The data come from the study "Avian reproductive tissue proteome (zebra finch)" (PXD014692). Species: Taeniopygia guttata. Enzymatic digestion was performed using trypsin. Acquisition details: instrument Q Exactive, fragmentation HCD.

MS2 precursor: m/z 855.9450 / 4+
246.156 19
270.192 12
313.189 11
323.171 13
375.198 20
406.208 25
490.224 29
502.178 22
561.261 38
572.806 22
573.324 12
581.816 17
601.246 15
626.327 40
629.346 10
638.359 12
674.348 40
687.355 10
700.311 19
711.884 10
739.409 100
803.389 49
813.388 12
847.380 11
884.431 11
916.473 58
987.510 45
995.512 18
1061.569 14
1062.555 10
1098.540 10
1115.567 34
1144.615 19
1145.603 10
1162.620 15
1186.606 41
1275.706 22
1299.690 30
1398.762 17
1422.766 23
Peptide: RLPGSDLPPQTIFPSSDDVVLAQALELADEAR - 99%
Modified residues: none
Precursor mass error: -1.9 ppm
Intensity explained: 87%
Cleavages seen: 19 of 31
From protein: Ubiquitin thioesterase OTU (YOD1, H0YS37)
Measured neutral mass: 3419.751 Da
Explained peaks:
246.156 19 y2
270.192 12 b2
313.189 11 int. LAQ
323.171 13 int. PPQ
375.198 20 y3
406.208 25 unknown
490.224 29 y4
502.178 22 int. PSSDD
561.261 38 y5
572.806 22 b11-H2O 2+
573.324 12 unknown
581.816 17 b11 2+
601.246 15 int. PSSDDV
626.327 40 b6
629.346 10 b12-H2O 2+
638.359 12 b12 2+
674.348 40 y6
687.355 10 unknown
700.311 19 unknown
711.884 10 b13 2+
739.409 100 b7
803.389 49 y7
813.388 12 unknown
847.380 11 unknown
884.431 11 unknown
916.473 58 y8
987.510 45 y9
995.512 18 unknown
1061.569 14 b10
1062.555 10 unknown
1098.540 10 y10-NH3
1115.567 34 y10
1144.615 19 b11-H2O
1145.603 10 b11-NH3
1162.620 15 b11
1186.606 41 y11
1275.706 22 b12
1299.690 30 y12
1398.762 17 y13
1422.766 23 b13